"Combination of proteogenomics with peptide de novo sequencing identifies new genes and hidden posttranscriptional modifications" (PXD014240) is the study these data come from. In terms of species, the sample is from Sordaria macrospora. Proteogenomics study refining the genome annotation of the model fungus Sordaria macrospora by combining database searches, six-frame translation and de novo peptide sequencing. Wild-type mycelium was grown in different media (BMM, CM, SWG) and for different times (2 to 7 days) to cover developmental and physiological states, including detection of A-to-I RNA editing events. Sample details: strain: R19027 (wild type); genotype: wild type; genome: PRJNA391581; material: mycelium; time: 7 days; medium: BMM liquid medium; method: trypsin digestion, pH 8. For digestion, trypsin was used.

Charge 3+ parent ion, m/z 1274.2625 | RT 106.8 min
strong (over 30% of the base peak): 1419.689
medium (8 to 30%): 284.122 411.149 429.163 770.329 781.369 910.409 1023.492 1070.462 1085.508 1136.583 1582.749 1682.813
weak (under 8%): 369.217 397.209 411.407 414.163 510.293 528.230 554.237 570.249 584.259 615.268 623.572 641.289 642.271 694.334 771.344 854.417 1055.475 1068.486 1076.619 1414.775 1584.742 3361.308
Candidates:
- SENPAAAEGGWLSDINPDSEVVYPDALIESGFDEVK 0.90
Modifications: none
Molecular formula: C168H250N40O62
Monoisotopic mass: 3819.7639 Da
Backbone bonds with an ion: 11 of 35
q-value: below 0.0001
From protein: glutamine--tRNA ligase (SMACR_03036, A0A8S8ZTZ8)
Organism: Sordaria macrospora
Assignments:
mz,ion
284.12,internal PDA
397.21,internal PDAL
411.15,b4-NH3+
414.16,internal NPDS
429.16,internal PDSE
510.29,internal PDALI
528.23,internal PDSEV
570.25,b6+
641.29,b7+
694.33,y6+
770.33,b8+
781.37,y7+
910.41,y8+
1023.49,y9+
1070.46,b11+
1136.58,y10+
1419.69,y13+
1582.75,y14+